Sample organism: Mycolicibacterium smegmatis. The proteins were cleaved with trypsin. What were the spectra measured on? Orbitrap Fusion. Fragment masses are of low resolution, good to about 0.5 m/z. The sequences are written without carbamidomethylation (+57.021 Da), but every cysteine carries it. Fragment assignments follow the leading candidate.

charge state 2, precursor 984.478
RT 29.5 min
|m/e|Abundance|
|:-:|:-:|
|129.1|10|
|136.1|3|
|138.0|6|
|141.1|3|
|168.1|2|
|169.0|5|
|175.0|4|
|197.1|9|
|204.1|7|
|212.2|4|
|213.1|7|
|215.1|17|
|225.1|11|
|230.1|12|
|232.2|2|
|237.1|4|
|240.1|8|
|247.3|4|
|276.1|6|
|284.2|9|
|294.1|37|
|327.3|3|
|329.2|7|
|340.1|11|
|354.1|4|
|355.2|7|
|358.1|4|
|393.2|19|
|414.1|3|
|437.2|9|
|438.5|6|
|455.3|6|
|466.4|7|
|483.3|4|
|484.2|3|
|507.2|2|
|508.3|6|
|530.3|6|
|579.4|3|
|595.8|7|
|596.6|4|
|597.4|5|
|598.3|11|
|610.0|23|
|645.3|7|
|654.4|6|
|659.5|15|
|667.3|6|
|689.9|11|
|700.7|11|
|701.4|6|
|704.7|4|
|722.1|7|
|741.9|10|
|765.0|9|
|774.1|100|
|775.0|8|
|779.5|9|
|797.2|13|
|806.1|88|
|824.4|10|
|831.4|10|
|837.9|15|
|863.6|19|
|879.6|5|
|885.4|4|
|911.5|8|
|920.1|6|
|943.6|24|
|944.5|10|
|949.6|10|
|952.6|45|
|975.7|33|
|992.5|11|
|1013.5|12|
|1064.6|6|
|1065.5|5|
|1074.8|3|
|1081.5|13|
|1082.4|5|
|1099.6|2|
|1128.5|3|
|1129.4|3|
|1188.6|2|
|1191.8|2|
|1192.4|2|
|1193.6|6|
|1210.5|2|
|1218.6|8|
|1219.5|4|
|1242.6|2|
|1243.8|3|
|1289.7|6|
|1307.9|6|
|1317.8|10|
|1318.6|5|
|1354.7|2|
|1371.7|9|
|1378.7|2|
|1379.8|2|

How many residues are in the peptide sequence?
Residue count: 17.

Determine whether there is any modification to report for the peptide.
Yes, modified as follows: oxidation on M16.

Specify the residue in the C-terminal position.
K, lysine.

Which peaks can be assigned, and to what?
294.1: y2 +M[Oxidation]K, 393.2: y3 +V, 530.3: y4 +H, 659.5: y5 +E, 1013.5: y8 +VRV, 1128.5: y9 +D, 1371.7: y11 +NE, 806.1: y14++ +PAA, 863.6: y15++ +D, 358.1: b3 +EID, 455.3: b4 +P, 1210.5: b11, 837.9: b15++, 129.1: y1-H2O, 276.1: y2-H2O, 1354.7: y11-NH3, 225.1: b2-H2O, 340.1: b3-H2O, 437.2: b4-H2O, 508.3: b5-H2O, 1192.4: b11-H2O, 1193.6: b11-NH3, 215.1: a2, 975.7: precursor-H2O++

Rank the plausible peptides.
{"EIDPAANEDVRVEHVM[Oxidation]K": 0.99}

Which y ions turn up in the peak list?
y2, y3, y4, y5, y8, y9, y11, y14 and y15.

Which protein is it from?
Acyl-acyl-carrier protein desaturase DesA2 (desA2, I7GF12), residues 123 to 139.

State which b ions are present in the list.
b3, b4, b11 and b15.

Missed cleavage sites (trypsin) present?
Count: 1. Location: after R11.